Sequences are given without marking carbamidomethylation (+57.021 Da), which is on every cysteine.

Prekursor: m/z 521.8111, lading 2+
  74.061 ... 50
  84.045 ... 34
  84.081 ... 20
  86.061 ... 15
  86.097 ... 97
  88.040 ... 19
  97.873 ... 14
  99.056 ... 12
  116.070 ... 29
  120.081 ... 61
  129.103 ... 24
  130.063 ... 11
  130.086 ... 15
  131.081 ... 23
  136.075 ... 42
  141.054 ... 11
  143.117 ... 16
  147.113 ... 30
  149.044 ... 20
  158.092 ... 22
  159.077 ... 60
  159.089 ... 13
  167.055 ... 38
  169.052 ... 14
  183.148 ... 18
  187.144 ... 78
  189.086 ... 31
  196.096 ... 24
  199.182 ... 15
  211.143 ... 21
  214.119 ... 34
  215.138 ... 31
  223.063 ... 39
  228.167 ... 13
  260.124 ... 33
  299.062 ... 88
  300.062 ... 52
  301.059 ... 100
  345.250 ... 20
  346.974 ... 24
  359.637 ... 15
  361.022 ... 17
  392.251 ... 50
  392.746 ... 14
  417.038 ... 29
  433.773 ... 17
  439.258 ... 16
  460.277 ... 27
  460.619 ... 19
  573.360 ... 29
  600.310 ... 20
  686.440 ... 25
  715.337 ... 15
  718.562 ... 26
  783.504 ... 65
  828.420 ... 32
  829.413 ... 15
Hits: {"TGTPLIN[Deamidated]VVK": 0.99}
Modifications: deamidation on N7; Chemical formula: C47H83N11O15; Theoretical neutral mass: 1041.6070 Da; Explained intensity: 34%; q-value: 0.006; Protein match: Peptidase S53 domain-containing protein (DDB_G0290333, Q54G77); Protein positions: 245-254; Organism: Dictyostelium discoideum; Observed mass: 1041.608 Da; Residues whose order the peaks leave open: T1-G2
Peak assignments: a1 (74.061) | K-NH3 immonium (84.081) | L/I immonium (86.097) | y1-H2O (129.103) | y1-NH3 (130.086) | a2 (131.081) | y1 (147.113) | b2 (159.077) | b3 (260.124) | y3 (345.250) | y7++ (392.251) | y8-H2O++ (433.773) | internal PLIN[Deamidated] (439.258) | y4 (460.277) | y5 (573.360) | y6 (686.440) | y7 (783.504)

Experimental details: The sample was prepared from Dictyostelium discoideum. Proteins were digested with trypsin. The instrument in this experiment was Q Exactive.